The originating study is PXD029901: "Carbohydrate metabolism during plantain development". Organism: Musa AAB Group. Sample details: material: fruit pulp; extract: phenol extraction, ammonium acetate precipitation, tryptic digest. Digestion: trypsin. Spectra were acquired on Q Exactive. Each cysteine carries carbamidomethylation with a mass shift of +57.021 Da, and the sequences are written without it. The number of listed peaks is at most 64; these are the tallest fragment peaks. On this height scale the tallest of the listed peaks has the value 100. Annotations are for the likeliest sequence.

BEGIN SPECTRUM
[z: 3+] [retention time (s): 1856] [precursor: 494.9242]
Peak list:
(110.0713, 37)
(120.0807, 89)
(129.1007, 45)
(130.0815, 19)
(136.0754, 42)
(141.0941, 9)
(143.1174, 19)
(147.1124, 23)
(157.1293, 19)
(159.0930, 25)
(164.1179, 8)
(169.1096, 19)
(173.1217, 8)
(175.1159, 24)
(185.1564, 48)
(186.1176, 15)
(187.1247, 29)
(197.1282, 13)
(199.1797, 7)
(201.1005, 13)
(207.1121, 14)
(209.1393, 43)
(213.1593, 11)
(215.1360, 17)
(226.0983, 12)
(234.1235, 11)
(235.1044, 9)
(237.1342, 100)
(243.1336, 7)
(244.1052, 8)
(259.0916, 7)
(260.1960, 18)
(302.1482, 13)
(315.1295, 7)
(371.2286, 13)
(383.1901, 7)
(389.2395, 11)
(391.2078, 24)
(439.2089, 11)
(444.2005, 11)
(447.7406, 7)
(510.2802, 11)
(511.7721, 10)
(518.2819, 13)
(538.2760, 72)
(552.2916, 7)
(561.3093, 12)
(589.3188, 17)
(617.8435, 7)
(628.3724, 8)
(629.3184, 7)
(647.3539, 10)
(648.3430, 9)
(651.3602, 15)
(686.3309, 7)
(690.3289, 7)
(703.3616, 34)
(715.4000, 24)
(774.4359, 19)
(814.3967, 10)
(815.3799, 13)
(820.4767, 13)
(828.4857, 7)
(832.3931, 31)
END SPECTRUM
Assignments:
147.11  y1
260.20  y2
389.24  y3
518.28  y4
589.32  y5
703.36  y6
237.13  b2
391.21  b4
538.28  b5
651.36  b6
129.10  y1-H2O
371.23  y3-H2O
186.12  y3-H2O++
686.33  y6-NH3
814.40  y7-H2O
815.38  y7-NH3
439.21  b8-NH3++
209.14  a2
510.28  a5
197.13  int(VP)
243.13  int(IE)
259.09  int(EE)
302.15  int(PGF)
315.13  int(ENA)
110.07  imm H
120.08  imm F
Interpretation: HVPGFIENAEELK
Estimated probability: 0.99
Chemical formula: C67H103N17O21
Calculated monoisotopic mass: 1481.7514 Da
Precursor mass error: -0.5 ppm
Intensity explained: 54%
Stretches of unproven order: H1-V2, P3-G4